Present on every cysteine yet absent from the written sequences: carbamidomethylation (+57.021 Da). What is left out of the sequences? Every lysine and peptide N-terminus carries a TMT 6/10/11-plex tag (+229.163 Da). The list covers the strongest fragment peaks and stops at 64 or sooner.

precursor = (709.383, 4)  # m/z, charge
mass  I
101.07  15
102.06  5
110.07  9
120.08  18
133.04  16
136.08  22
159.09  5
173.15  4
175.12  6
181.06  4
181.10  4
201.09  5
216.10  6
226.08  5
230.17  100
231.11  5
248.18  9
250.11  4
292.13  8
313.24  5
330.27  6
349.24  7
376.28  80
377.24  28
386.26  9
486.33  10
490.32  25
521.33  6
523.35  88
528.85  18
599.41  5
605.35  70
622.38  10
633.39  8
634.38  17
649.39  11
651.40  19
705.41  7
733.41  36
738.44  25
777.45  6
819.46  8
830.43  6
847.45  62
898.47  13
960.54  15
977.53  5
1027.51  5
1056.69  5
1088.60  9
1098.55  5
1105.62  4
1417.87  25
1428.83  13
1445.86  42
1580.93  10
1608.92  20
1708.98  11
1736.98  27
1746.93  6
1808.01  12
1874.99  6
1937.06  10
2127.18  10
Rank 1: FLDQNLQKYQAECSQFK, 99%
Mods: only the fixed ones; Calculated mass: 2833.5041 Da; Cleavages seen: 16 of 16; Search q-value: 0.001; From protein: Desmoplakin (DSP, P15924); Residues: 1057-1073; Organism: Homo sapiens; Measured neutral mass: 2833.503 Da; Stretches of unproven order: none
Peak labels: y1 (376.28) | y2 (523.35) | y3 (651.40) | y4 (738.44) | y5 (898.47) | y6 (1027.51) | y7 (1098.55) | y10 (1746.93) | y11 (1874.99) | b1 (377.24) | b2 (490.32) | b3 (605.35) | b4 (733.41) | b5 (847.45) | b6 (960.54) | b7 (1088.60) | b8 (1445.86) | b9 (1608.92) | b10 (1736.98) | b11 (1808.01) | b12 (1937.06) | y3-H2O (633.39) | y3-NH3 (634.38) | b5-NH3 (830.43) | b8-NH3 (1428.83) | a1 (349.24) | a4 (705.41) | a5 (819.46) | a8 (1417.87) | a9 (1580.93) | a10 (1708.98) | int. AE (201.09) | int. SQ (216.10) | int. YQ (292.13) | int. QK (486.33) | int. KY (521.33) | int. LQK (599.41) | int. QKY (649.39) | int. QKYQ (777.45) | imm Q (101.07) | imm E (102.06) | imm F (120.08) | imm C(cam) (133.04) | imm Y (136.08) | whole tag (230.17)

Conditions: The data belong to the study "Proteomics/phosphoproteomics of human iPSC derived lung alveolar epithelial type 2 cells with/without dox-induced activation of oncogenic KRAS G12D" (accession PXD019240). The material is from Homo sapiens. Recorded for this sample: strain: iPSC line with NKX2-1 GFP and SFTPC tdTomato reporters; material: iPSC-derived alveolar epithelial type 2 cells; genotype: doxycycline-inducible KRAS G12D in AAVS1; extract: whole proteome; tmt mix: doxycycline vs vehicle. Digestion protease: trypsin. Instrument | Q Exactive HF-X. Note that fragments of known charge are reported as if singly charged.